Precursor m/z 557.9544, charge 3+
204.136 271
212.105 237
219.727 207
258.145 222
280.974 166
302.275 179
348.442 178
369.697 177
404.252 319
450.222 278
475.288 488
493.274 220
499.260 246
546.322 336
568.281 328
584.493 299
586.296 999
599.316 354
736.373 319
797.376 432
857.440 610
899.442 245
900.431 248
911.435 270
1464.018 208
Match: RPSASSPNNNTAAK(+72.02)GK (high)
Modified residues: lactylation on K14
Elemental formula: C67H114N24O26
Calculated mass: 1670.8336 Da
Precursor mass error: +4.6 ppm
Matched intensity: 61%
From protein: Lysine-specific demethylase PHF2 (PHF2, O75151)
Protein positions: 1054-1069
Organism: Homo sapiens
Measured neutral mass: 1670.841 Da
Residues the ladder does not order: R1-S5, P7-N8, N10-T11, G15-K16
Peak labels: 586.296 -> b6; 857.440 -> y8-H2O; 475.288 -> y4; 797.376 -> b8; 546.322 -> y5; 568.281 -> b6-H2O; 404.252 -> y3; 204.136 -> y2; 911.435 -> b9; 499.260 -> b5; 212.105 -> int. PN; 258.145 -> int. K(+72.02)G

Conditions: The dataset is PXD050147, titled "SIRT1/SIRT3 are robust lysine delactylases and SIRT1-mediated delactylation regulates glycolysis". The sample was obtained from Homo sapiens. Experimental condition: strain: HepG2; material: cells; health: hepatoblastoma; genotype: wild type; extract: lysine lactylation peptide enrichment (pan anti-Kla). The protease used was trypsin. Spectra from Q Exactive HF, fragmentation method HCD.